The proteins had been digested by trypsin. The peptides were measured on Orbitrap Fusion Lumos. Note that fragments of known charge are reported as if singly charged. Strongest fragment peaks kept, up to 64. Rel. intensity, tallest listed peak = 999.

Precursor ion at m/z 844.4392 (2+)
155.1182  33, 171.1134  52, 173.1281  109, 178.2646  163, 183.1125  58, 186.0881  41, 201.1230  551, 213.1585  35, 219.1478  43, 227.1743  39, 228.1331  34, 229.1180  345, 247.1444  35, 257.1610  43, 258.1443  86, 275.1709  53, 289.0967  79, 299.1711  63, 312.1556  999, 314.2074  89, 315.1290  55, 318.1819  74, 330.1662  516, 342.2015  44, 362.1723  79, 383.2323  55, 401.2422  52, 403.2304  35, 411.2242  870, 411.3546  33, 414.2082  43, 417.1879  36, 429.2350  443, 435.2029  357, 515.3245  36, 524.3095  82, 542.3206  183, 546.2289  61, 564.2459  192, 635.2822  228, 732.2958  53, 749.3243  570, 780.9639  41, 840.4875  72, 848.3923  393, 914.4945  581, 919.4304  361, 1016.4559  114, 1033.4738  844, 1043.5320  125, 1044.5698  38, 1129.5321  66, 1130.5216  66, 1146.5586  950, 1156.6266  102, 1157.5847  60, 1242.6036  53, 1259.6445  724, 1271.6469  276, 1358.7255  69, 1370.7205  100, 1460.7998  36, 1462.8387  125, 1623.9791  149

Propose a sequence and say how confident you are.
DITVILNAVNAEC(cam)QK
Probability correct: 99%

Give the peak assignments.
171.1134 is int. AV; 186.0881 is int. NA; 201.1230 is a2+; 213.1585 is int. VI; 227.1743 is int. IL; 228.1331 is int. LN; 229.1180 is b2+; 257.1610 is y2-H2O+; 258.1443 is y2-NH3+; 275.1709 is y2+; 289.0967 is int. C(cam)Q; 299.1711 is int. LNA; 312.1556 is b3-H2O+; 314.2074 is int. ITV; 315.1290 is int. NAE; 330.1662 is b3+; 401.2422 is a4+; 411.2242 is b4-H2O+; 429.2350 is b4+; 435.2029 is y3+; 524.3095 is b5-H2O+; 542.3206 is b5+; 546.2289 is y4-H2O+; 564.2459 is y4+; 635.2822 is y5+; 732.2958 is y6-NH3+; 749.3243 is y6+; 840.4875 is b8+; 848.3923 is y7+; 919.4304 is y8+; 1016.4559 is y9-NH3+; 1033.4738 is y9+; 1129.5321 is y10-NH3+; 1146.5586 is y10+; 1259.6445 is y11+

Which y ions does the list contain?
y2, y3, y4, y5, y6, y7, y8, y9, y10 and y11.

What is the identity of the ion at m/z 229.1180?
That's b2+ at m/z 229.1180, in other words the first 2 residues (DI), charge 1+.

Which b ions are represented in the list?
b2, b3, b4, b5 and b8.